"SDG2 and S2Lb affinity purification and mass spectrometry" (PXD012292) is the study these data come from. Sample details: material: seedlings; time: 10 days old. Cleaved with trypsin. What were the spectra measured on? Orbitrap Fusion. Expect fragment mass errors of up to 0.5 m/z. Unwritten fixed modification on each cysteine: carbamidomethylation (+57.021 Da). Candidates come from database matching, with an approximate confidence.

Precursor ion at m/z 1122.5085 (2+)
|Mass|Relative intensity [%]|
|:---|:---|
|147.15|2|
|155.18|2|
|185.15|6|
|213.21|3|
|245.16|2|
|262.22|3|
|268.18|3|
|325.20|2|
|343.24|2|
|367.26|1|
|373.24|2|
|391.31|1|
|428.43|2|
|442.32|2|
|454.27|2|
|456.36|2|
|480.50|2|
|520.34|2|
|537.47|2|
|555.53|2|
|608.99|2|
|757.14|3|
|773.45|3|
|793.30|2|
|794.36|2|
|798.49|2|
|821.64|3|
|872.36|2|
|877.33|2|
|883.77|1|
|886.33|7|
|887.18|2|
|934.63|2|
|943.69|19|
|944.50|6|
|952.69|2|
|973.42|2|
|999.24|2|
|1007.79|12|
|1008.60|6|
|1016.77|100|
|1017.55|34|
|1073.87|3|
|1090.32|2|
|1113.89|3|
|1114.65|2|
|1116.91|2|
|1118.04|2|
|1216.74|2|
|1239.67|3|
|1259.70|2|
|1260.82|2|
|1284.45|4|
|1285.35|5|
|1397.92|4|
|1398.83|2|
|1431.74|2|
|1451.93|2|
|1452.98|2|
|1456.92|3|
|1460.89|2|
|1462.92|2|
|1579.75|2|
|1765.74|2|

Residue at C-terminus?
Glutamine, Q.

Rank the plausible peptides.
VIPGLGEFGDRYFGTDEEDQ
Confidence: almost certain
Alternative assignments: none found

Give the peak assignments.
{"147.15": "y1", "185.15": "a2", "213.21": "b2", "262.22": "y2", "793.30": "y7", "1007.79": "y18-H2O++", "1016.77": "y18++", "1259.70": "y10"}

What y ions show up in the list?
y1, y2, y7, y10 and y18.

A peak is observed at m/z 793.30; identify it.
m/z 793.30 is y7: the last 7 residues (GTDEEDQ), charge 1+.

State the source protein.
Uridine/cytidine kinase UKL1, chloroplastic (UKL1, Q9FKS0), residues 467 to 486 (shared; other genes: 1).